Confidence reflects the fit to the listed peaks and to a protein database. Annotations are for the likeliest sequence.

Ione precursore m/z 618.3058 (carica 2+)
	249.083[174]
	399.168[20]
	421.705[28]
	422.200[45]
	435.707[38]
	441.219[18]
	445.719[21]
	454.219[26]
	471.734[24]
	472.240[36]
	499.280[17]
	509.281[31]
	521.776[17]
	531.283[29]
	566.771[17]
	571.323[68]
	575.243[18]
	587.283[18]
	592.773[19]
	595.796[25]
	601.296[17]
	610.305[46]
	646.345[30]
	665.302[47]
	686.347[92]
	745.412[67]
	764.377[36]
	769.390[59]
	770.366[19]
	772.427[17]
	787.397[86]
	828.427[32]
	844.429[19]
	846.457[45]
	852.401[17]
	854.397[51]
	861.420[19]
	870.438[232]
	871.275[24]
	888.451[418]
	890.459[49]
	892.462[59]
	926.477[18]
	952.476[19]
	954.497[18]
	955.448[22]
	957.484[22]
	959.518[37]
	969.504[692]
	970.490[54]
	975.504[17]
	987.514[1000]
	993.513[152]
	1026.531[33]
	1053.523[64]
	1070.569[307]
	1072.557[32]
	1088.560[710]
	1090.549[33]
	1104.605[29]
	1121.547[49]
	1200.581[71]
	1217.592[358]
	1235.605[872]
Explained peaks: 665.302 (y6) | 764.377 (y7 +V) | 892.462 (y8 +K) | 993.513 (y9 +T) | 571.323 (b5) | 686.347 (b6 +D) | 787.397 (b7 +T) | 888.451 (b8 +T) | 987.514 (b9 +V) | 1088.560 (b10 +T) | 975.504 (y9-H2O) | 769.390 (b7-H2O) | 770.366 (b7-NH3) | 870.438 (b8-H2O) | 969.504 (b9-H2O) | 970.490 (b9-NH3) | 959.518 (a9)
Candidate peptides:
1. NQTKVDTTVTE: 99%
Calculated mass: 1234.6041 Da; Neutral mass: 1234.597 Da; Order not fixed by the main ion series: N1-Q2

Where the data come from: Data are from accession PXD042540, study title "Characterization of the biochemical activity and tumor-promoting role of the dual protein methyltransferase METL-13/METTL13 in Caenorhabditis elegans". The sample analysed here came from Caenorhabditis elegans. Digestion was done with Glu-C.